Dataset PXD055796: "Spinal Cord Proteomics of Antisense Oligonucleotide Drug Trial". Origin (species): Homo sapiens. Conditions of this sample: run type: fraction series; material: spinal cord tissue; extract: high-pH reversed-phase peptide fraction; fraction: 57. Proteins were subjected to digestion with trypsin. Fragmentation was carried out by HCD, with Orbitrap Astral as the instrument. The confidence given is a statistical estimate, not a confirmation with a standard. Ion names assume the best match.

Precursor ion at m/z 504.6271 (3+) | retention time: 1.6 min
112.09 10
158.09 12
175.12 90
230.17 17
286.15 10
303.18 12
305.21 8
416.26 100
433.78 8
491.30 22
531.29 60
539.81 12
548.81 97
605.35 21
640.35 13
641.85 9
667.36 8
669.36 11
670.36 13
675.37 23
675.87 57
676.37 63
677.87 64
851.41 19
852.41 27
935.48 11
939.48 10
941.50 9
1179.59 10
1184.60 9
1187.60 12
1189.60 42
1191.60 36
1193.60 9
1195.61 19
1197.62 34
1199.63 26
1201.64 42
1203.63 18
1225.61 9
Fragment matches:
- y1 +R, 175.12
- y2 +Q, 303.18
- y3 +I, 416.26
- y4 +D, 531.29
- y6^2+ +K[TMTpro]D, 539.81
- b2^2+ +[TMTpro]-EK[TMTpro], 433.78
- b3^2+ +D, 491.30
- b4^2+ +D, 548.81
- b5^2+ +I, 605.35
- y1-NH3, 158.09
- y2-NH3, 286.15
- imm R-NH3, 112.09
- tag ion, 305.21
Top hit: [TMTpro]-EK[TMTpro]DDIQR, probable, 90% or [TMTpro]-EK[TMTpro]DDLQR, unlikely, 10%
Calculated monoisotopic mass: 1510.8601 Da; Explained intensity: 43%; Bonds covered: 6 of 6; Residues the ladder does not order: none